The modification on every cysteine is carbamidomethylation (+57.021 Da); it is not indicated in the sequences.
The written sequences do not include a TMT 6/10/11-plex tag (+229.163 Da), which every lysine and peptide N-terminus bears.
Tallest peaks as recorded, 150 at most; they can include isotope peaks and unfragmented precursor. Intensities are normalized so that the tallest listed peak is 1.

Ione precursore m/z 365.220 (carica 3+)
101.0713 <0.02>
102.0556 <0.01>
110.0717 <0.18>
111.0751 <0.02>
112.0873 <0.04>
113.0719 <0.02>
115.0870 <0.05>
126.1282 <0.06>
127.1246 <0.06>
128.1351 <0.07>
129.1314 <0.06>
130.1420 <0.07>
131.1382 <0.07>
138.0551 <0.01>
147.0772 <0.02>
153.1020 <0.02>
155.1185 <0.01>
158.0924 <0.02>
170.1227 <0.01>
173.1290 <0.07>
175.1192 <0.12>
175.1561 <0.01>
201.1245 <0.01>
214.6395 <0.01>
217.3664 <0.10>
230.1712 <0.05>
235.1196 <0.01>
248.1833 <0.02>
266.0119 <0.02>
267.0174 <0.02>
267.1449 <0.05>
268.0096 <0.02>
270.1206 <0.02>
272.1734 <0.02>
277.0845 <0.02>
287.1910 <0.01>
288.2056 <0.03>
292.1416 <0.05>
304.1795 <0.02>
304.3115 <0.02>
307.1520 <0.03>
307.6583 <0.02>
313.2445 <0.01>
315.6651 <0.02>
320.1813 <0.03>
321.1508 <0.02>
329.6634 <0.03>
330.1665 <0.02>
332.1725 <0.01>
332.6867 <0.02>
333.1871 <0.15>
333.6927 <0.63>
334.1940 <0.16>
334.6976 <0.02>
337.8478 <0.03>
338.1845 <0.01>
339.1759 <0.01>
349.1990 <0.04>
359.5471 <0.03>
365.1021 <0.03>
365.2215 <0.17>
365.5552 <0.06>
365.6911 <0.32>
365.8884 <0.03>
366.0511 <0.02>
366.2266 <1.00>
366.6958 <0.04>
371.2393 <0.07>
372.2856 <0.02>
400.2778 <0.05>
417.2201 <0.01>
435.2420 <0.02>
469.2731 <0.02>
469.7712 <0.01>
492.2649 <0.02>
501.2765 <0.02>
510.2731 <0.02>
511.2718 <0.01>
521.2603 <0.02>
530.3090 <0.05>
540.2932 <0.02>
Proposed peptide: GIHERPR (confidence 0.80); alternatively other (confidence 0.20)
Neutral mass: 1092.638 Da
Explained peaks: 102.0556 is Imm-E, 110.0717 is Imm-H, 111.0751 is Imm-H 13C, 112.0873 is Imm-R-NH3, 126.1282 is reporter ion, 127.1246 is reporter ion, 128.1351 is reporter ion, 129.1314 is reporter ion, 130.1420 is reporter ion, 131.1382 is reporter ion, 158.0924 is y1-NH3, 175.1192 is y1, 214.6395 is y3++, 230.1712 is cleaved tag, 272.1734 is y2, 287.1910 is b1, 333.6927 is b4++, 334.1940 is b4++ 13C, 334.6976 is b4++ 13C2, 339.1759 is y5-NH3++, 359.5471 is parent-NH3+++, 365.2215 is parent+++, 365.5552 is parent+++ 13C, 365.8884 is parent+++ 13C2, 372.2856 is a2, 400.2778 is b2, 540.2932 is y4-NH3

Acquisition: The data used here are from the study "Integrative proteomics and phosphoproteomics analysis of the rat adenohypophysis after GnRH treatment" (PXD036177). Sample species: Rattus norvegicus. Experimental condition: material: adenohypophysis; multiplexed conditions: negative control and GnRH (gonadorelin) treated. Protease used: trypsin. The measurements used Q Exactive HF as the mass spectrometer and HCD for fragmentation.